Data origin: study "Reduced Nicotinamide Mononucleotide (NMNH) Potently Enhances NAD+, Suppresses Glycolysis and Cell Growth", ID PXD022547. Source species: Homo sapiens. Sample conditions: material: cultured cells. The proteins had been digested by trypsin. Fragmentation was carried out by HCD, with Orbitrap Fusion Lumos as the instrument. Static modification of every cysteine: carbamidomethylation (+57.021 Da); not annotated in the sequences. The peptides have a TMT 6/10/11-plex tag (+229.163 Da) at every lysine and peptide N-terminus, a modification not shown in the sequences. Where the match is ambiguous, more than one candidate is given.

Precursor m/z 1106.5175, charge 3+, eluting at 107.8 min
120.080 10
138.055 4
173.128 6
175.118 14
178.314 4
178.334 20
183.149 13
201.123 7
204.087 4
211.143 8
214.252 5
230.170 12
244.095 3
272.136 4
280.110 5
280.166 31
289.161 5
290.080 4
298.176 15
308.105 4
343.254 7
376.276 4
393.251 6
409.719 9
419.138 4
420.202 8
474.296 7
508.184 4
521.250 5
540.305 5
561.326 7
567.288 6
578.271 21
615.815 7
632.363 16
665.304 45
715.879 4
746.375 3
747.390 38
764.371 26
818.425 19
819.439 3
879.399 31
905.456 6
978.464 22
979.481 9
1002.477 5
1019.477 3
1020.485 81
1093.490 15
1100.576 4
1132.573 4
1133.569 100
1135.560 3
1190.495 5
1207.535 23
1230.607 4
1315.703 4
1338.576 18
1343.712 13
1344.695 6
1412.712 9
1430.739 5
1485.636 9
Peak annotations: 175.118: y1 +R, 289.161: y2 +N, 420.202: y3 +M, 521.250: y4 +T, 578.271: y5 +G, 665.304: y6 +S, 764.371: y7 +V, 879.399: y8 +D, 978.464: y9 +V, 1093.490: y10 +D, 1207.535: y11 +N, 1338.576: y12 +M, 1485.636: y13 +F, 343.254: b1 +L, 474.296: b2 +M, 561.326: b3 +S, 632.363: b4 +A, 747.390: b5 +N[+0.9840], 818.425: b6 +A, 905.456: b7 +S, 1020.485: b8 +D, 1133.569: b9 +L, 1343.712: b11 +PL, 1430.739: b12 +S, 272.136: y2-NH3, 1002.477: b8-H2O, 1315.703: a11, 173.128: internal LS-CO, 183.149: internal LP-CO, 201.123: internal LS, 211.143: internal LP, 280.110: internal CF-CO, 280.166: internal PLS-H2O, 290.080: internal EC, 298.176: internal PLS, 308.105: internal CF, 508.184: internal FMND, 540.305: internal PLSIE, 120.080: immonium F, 230.170: cleaved tag
Proposed peptide: LMSAN[+0.9840]ASDLPLSIECFMNDVDVSGTMNR
Reliability: firm
Mods: deamidation on N5 | Chemical formula: C135[13C]4H226N35[15N]O49S4 | Calculated monoisotopic mass: 3316.5287 Da | Precursor mass error: +0.6 ppm | Intensity explained: 83% | Cleavages seen: 24 of 27 | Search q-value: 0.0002 | From protein: Heat shock 70 kDa protein 4 (HSPA4, P34932) | Observed mass: 3316.531 Da | Order not fixed by the main ion series: P10-L11, I13-C15